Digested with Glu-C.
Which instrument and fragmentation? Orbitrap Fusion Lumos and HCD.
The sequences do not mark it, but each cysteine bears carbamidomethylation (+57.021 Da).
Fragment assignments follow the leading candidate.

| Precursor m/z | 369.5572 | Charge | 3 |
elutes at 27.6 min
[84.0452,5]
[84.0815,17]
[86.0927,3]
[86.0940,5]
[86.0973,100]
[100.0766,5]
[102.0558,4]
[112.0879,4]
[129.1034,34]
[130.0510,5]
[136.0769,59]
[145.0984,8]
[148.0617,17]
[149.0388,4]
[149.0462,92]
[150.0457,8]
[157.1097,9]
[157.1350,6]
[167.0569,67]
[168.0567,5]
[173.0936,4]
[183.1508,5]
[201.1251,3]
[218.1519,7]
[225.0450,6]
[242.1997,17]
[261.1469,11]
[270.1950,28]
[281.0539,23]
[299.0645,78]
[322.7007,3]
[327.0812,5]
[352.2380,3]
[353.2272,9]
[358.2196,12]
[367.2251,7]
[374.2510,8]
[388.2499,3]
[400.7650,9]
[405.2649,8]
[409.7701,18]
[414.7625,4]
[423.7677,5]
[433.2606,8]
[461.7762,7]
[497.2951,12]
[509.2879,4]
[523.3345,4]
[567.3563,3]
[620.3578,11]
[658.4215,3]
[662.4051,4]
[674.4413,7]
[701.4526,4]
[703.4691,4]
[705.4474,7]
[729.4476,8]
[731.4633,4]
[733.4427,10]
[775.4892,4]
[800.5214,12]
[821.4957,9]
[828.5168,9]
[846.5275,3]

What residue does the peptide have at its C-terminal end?
Residue: glutamate (E).

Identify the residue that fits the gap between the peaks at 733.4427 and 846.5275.
The step is 113.0848; leucine or isoleucine (L/I) has residue mass 113.0841 and matches it.

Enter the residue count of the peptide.
The peptide has 9 residues.

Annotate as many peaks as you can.
- imm(E-H2O), 84.05
- imm(K-NH3), 84.08
- imm(L/I), 86.10
- imm(E), 102.06
- imm(R-NH3), 112.09
- y1-H2O, 130.05
- imm(Y), 136.08
- y1, 148.06
- a2, 157.14
- y2, 261.15
- b6-H2O 2+, 358.22
- b6 2+, 367.23
- b7-H2O 2+, 414.76
- b7 2+, 423.77
- y7 2+, 461.78
- y8 2+, 497.30
- a6, 705.45
- b6, 733.44
- y6, 821.50
- b7-H2O, 828.52
- b7, 846.53

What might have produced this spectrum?
IATYRKLLE - very high

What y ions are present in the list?
y1, y2, y6, y7 and y8.

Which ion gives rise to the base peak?
Ion: imm(L/I). m/z: 86.0973. Corresponds to the immonium ion of leucine or isoleucine.

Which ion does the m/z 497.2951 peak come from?
The signal at m/z 497.2951 is annotated y8 2+: the last 8 residues (ATYRKLLE), charge 2+.